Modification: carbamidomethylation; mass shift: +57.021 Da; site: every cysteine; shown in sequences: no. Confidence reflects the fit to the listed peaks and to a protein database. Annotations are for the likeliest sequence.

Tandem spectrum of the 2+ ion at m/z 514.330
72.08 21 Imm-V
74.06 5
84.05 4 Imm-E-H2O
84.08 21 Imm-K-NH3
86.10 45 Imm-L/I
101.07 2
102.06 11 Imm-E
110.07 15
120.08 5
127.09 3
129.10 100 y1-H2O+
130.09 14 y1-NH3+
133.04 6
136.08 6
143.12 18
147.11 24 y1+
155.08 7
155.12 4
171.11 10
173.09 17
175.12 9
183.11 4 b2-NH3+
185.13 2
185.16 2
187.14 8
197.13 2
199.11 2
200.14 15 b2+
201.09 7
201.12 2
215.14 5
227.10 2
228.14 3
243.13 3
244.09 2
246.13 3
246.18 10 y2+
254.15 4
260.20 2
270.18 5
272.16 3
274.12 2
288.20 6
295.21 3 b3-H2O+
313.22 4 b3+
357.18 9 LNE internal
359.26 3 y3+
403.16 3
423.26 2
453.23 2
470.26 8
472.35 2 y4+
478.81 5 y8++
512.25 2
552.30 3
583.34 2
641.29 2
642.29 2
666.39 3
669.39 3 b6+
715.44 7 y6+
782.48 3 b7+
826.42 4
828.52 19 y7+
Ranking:
1) AKLNELIVK - very high, 99%
Mods: none | Chemical formula: C47H86N12O13 | Theoretical neutral mass: 1026.6437 Da | Bonds covered: 7 of 8 | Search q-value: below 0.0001 | Source protein: ATP-dependent Clp protease proteolytic subunit 1 (clpP1, Q1DAT0) | Location: 150-158 | Neutral mass: 1026.645 Da | Order not shown by the fragments: N4-E5

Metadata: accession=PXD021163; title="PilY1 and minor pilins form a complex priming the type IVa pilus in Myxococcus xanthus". The specimen is from Myxococcus xanthus DK 1622. The digesting enzyme was trypsin. Run on Q Exactive.